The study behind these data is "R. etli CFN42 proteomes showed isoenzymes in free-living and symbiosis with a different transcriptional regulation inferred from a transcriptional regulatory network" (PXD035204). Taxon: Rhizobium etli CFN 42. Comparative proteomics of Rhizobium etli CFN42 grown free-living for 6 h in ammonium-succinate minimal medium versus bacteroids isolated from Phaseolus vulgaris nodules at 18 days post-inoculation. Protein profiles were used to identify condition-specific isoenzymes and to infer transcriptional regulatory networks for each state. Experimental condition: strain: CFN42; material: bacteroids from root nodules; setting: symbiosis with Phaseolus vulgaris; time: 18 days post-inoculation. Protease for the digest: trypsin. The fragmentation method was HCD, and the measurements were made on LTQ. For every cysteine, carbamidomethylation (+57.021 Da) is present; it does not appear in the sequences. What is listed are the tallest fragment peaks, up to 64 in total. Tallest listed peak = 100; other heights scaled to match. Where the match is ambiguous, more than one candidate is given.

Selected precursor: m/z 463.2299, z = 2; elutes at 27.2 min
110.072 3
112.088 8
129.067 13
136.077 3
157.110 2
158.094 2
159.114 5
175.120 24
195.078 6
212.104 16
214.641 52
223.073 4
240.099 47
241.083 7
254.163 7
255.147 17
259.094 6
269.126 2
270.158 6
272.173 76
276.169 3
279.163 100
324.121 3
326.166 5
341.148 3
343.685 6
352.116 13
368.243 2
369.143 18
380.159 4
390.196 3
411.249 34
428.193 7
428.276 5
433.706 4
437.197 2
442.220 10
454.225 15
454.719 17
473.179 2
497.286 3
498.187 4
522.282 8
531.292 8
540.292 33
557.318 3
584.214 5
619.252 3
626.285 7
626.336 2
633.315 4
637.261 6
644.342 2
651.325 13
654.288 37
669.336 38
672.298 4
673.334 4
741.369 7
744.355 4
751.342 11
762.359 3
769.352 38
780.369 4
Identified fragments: 175.120 (y1), 272.173 (y2), 428.276 (y3), 557.318 (y4), 279.163 (y4²⁺), 343.685 (y5²⁺), 240.099 (b2), 369.143 (b3), 498.187 (b4), 654.288 (b5), 751.342 (b6), 157.110 (y1-H2O), 158.094 (y1-NH3), 254.163 (y2-H2O), 255.147 (y2-NH3), 411.249 (y3-NH3), 540.292 (y4-NH3), 270.158 (y4-H2O²⁺), 669.336 (y5-NH3), 223.073 (b2-NH3), 352.116 (b3-NH3), 637.261 (b5-NH3), 212.104 (a2), 341.148 (a3), 454.225 (p-H2O²⁺), 454.719 (p-NH3²⁺), 241.083 (internal EE-H2O), 259.094 (internal EE), 112.088 (imm. R-NH3)
Rank 1: [Gln->pyro-Glu]-QQEERPR
Assignment confidence: 99%
Modified residues: cyclisation to pyroglutamate on the N-terminus
Formula: C37H60N14O14
Cleavages seen: 5 of 6
From protein: Transcription elongation factor GreA (greA, Q2K600)
Location: 23-29
Taxon: Rhizobium etli
Precursor neutral mass: 924.445 Da
Stretches of unproven order: Q1-Q2